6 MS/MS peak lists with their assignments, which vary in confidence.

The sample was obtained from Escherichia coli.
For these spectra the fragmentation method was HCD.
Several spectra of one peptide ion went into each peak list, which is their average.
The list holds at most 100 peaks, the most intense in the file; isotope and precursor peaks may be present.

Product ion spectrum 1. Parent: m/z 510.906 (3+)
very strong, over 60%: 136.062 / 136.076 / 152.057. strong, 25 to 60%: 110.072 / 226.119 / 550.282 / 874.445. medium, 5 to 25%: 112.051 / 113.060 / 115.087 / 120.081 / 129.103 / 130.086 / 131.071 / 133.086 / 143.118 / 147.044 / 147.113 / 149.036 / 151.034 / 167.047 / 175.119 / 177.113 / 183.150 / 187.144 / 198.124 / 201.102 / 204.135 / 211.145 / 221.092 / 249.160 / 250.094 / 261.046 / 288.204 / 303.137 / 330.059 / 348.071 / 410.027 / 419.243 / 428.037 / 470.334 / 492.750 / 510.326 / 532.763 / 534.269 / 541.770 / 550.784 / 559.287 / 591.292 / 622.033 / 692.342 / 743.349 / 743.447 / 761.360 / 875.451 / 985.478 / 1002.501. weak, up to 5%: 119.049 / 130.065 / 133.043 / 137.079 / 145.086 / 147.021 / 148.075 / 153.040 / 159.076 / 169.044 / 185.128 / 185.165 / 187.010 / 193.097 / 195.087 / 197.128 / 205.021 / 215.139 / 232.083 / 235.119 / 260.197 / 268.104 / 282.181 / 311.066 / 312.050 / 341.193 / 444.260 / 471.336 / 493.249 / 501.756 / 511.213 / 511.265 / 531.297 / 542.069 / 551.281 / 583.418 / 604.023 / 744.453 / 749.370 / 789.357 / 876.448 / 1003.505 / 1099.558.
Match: YGIPQIS(+79.97)TGDMLR [confident]
Elemental formula: C63H104N17O23PS
Calculated monoisotopic mass: 1529.6949 Da
Order taken from the database: Y1-G2, I3-Q5, I6-S7
Assignments: 136.076 imm(Y), 137.079 imm(Y) iso1, 175.119 y1, 193.097 a2, 221.092 b2, 288.204 y2, 419.243 y3, 501.756 y9-H3PO4^2, 531.297 a5, 534.269 y4, 550.282 y10-H3PO4^2, 550.784 y10-H3PO4^2 iso1, 551.281 y10-H3PO4^2 iso2, 559.287 b5, 591.292 y5, 692.342 y6, 761.360 y7-H3PO4, 874.445 y8-H3PO4, 875.451 y8-H3PO4 iso1, 876.448 y8-H3PO4 iso2, 1002.501 y9-H3PO4, 1003.505 y9-H3PO4 iso1, 1099.558 y10-H3PO4

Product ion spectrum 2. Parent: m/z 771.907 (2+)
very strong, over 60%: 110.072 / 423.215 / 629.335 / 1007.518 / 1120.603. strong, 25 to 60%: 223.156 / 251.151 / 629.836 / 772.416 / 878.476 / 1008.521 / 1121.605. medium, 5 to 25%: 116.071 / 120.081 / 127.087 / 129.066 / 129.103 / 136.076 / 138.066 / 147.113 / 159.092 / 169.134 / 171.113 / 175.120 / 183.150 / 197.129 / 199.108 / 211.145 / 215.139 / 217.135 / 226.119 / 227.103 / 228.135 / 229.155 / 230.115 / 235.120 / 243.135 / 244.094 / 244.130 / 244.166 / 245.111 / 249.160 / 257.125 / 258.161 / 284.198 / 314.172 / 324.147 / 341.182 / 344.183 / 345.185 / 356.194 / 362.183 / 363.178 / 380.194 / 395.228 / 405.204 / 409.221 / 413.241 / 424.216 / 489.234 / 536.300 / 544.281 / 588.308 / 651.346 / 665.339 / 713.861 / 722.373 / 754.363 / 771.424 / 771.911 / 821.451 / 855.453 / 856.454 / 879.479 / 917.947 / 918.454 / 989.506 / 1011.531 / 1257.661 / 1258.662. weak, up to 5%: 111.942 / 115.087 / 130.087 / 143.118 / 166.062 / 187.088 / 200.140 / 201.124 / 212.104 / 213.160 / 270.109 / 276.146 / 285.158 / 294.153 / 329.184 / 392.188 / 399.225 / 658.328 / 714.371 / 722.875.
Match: VWHIEGGIIEYAR [confident]
Elemental formula: C72H107N19O19
Calculated monoisotopic mass: 1541.7991 Da
Order taken from the database: V1-W2, G7-I8, I9-E10, Y11-A12
Assignments: 110.072 imm(H), 136.076 imm(Y), 143.118 int(GI-CO), 159.092 imm(W), 171.113 int(GI), 175.120 y1, 215.139 int(IE-CO), 223.156 int(HI-CO), 228.135 int(GGI), 243.135 int(IE), 244.094 int(EGG), 251.151 int(HI), 258.161 a2, 284.198 int(GII), 324.147 int(WH), 362.183 int(HIE-H2O), 380.194 int(HIE), 405.204 b3-H2O, 409.221 y3, 413.241 int(GIIE), 423.215 b3, 424.216 b3 iso1, 536.300 b4, 629.335 y11^2, 629.836 y11^2 iso1, 651.346 y5, 665.339 b5, 713.861 y12-NH3^2, 714.371 y12-NH3^2 iso1, 771.911 p^2, 821.451 y7, 878.476 y8, 879.479 y8 iso1, 989.506 y9-H2O, 1007.518 y9, 1008.521 y9 iso1, 1120.603 y10, 1121.605 y10 iso1, 1257.661 y11, 1258.662 y11 iso1

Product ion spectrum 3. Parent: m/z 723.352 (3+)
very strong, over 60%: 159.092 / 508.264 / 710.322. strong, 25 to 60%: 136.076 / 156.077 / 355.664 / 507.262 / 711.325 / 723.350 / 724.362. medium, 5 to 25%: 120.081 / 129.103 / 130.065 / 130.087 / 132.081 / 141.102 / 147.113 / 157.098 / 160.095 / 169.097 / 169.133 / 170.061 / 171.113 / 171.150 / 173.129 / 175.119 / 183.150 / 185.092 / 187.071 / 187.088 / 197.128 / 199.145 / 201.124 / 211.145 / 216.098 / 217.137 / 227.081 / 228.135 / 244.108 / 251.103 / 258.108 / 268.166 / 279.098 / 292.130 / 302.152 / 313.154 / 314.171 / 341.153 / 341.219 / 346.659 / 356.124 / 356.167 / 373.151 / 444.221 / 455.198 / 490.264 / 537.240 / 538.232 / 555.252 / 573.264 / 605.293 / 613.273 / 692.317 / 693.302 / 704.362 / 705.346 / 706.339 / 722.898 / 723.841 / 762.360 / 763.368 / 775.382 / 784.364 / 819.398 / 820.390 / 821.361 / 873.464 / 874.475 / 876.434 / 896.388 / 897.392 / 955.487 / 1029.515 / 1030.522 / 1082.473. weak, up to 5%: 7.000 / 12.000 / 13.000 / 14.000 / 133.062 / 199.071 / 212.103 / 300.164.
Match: VVDYQTGPIIWGEPGTNGQH [confident]
Elemental formula: C97H142N26O31
Calculated monoisotopic mass: 2167.0334 Da
Order taken from the database: Y4-Q5, P8-I10, G12-E13, G15-T16, G18-Q19
Assignments: 136.076 imm(Y), 156.077 y1, 159.092 imm(W), 160.095 imm(W) iso1, 171.150 a2, 183.150 int(PI-CO), 187.071 int(GE), 199.145 b2, 211.145 int(PI), 216.098 int(TN), 244.108 int(WG), 251.103 int(DY-CO), 268.166 int(GPI), 279.098 int(DY), 292.130 int(YQ), 314.171 b3, 341.153 y3, 346.659 y7-H2O^2, 355.664 y7^2, 356.167 y7^2 iso1, 373.151 int(WGE), 455.198 y4, 538.232 y5-H2O, 555.252 int(PGTNGQ), 605.293 b5, 613.273 y6, 692.317 y7-H2O, 693.302 y7-NH3, 706.339 b6, 710.322 y7, 711.325 y7 iso1, 723.350 p^3, 763.368 b7, 821.361 y8-H2O, 896.388 y9, 897.392 y9 iso1, 955.487 b9-H2O, 1082.473 y10

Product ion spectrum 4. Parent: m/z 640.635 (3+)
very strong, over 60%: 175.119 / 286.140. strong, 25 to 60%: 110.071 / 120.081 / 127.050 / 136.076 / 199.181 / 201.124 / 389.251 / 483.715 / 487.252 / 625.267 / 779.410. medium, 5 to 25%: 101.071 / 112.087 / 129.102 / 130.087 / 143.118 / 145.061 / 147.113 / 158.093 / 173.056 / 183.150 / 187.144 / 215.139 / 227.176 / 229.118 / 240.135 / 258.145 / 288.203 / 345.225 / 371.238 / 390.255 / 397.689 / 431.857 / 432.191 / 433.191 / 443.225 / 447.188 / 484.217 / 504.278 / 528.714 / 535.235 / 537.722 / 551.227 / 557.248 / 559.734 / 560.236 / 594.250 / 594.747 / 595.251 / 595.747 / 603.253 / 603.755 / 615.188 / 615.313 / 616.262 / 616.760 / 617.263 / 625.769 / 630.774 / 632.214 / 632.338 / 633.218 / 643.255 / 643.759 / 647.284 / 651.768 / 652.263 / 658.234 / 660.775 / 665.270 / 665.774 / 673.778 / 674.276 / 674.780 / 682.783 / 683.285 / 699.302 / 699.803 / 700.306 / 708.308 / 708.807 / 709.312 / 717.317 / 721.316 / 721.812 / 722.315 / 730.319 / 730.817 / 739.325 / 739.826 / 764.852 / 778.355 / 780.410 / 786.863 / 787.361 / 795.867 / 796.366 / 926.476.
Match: GDIIIDGGNTFFQDTIR, carrying a potassium ion in place of a proton (+37.956 Da) at an undetermined site [confident]
Assignments: 101.071 imm(Q), 112.087 imm(R-NH3), 120.081 imm(F), 145.061 a2, 158.093 y1-NH3, 173.056 b2, 175.119 y1, 258.145 a3, 286.140 b3, 288.203 y2, 371.238 y3-H2O, 389.251 y3, 390.255 y3 iso1, 487.252 y4-NH3, 504.278 y4, 615.313 y5-NH3, 632.338 y5, 647.284 b6-H2O, 779.410 y6, 780.410 y6 iso1, 926.476 y7

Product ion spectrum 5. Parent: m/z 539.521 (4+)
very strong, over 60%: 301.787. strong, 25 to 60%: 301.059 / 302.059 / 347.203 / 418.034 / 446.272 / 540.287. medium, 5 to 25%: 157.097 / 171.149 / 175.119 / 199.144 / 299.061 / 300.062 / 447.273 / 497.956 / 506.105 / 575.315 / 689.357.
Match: VVEAHHHEVATAGQNEVATR [fairly confident]
Elemental formula: C90H143N31O31
Calculated monoisotopic mass: 2154.0566 Da
Order taken from the database: E3-Q14, A18-T19
Assignments: 171.149 a2, 175.119 y1, 199.144 b2, 347.203 y3, 446.272 y4, 447.273 y4 iso1, 575.315 y5, 689.357 y6

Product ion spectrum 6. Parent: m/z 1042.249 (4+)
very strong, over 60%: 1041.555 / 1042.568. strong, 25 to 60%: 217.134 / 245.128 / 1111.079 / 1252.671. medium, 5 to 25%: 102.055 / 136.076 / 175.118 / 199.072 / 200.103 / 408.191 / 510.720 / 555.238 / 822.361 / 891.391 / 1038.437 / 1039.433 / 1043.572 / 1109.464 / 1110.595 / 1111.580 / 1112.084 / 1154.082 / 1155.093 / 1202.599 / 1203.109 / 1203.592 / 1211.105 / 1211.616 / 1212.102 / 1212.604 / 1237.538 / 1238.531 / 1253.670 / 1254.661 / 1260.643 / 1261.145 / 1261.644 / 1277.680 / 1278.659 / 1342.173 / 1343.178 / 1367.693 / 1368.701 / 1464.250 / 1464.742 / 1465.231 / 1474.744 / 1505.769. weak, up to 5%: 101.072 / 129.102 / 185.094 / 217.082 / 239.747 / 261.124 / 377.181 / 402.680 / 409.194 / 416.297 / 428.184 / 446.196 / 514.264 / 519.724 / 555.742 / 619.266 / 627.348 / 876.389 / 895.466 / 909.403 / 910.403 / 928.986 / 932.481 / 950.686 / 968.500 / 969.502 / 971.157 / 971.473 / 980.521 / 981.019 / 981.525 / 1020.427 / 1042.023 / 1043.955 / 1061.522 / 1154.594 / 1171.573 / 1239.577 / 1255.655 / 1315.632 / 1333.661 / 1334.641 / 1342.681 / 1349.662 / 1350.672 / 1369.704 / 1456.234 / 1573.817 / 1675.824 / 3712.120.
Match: YPTAGSSSASEAQPFYVN(+0.98)SPYGITLAHN(+0.98)GNLTN(+0.98)AHELRK [tentative]; YPTAGSSSASEAQPFYVN(+0.98)SPYGITLAHN(+0.98)GN(+0.98)LTNAHELRK [doubtful]
Positional isomers that this scan does not fully resolve.
Assignments (top candidate): 101.072 imm(Q), 102.055 imm(E), 129.102 y1-H2O, 136.076 imm(Y), 261.124 b2, 408.191 int(PFY), 409.194 int(PFY) iso1, 416.297 y3, 627.348 y11^2, 822.361 b9, 891.391 b10-H2O, 909.403 b10, 910.403 b10 iso1, 969.502 y8, 1020.427 b11-H2O, 1038.437 b11, 1039.433 b11 iso1, 1109.464 b12, 1111.079 y20^2, 1111.580 y20^2 iso1, 1112.084 y20^2 iso2, 1212.102 y22^2, 1212.604 y22^2 iso1, 1237.538 b13, 1238.531 b13 iso1, 1252.671 y23-H2O^2, 1334.641 y24-NH3^2, 1343.178 y24^2, 1456.234 y26-H2O^2, 1505.769 y13